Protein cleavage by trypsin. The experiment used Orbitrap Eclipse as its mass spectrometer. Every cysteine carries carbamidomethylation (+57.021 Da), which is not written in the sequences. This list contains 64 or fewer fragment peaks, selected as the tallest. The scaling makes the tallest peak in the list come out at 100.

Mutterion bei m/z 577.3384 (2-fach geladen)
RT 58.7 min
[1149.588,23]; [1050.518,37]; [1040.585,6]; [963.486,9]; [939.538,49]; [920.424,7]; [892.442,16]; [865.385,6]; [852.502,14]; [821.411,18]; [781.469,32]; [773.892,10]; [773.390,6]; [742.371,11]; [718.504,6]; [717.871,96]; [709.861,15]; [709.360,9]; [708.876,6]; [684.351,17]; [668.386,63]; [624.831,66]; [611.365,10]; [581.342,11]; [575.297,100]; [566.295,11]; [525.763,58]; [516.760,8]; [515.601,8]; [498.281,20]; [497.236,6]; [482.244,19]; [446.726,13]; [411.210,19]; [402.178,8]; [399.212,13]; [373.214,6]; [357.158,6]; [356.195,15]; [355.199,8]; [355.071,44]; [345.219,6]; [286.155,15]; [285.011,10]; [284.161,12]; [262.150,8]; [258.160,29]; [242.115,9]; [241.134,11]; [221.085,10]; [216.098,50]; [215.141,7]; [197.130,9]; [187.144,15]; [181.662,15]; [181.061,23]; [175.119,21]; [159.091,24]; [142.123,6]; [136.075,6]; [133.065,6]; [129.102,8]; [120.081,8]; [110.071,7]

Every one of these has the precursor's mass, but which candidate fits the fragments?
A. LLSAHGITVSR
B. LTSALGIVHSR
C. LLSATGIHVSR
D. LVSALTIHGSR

Answer: B
Compare the matched b and y ions: 3 for A, 12 for B, 6 for C and 3 for D.

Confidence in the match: high
Explained peaks:
110.071 → imm H
175.119 → y1
187.144 → a2
197.130 → b2-H2O
215.141 → b2
262.150 → y2
284.161 → b3-H2O
355.199 → b4-H2O
373.214 → b4
399.212 → y3
498.281 → y4
611.365 → y5
668.386 → y6
781.469 → y7
852.502 → y8
939.538 → y9
1040.585 → y10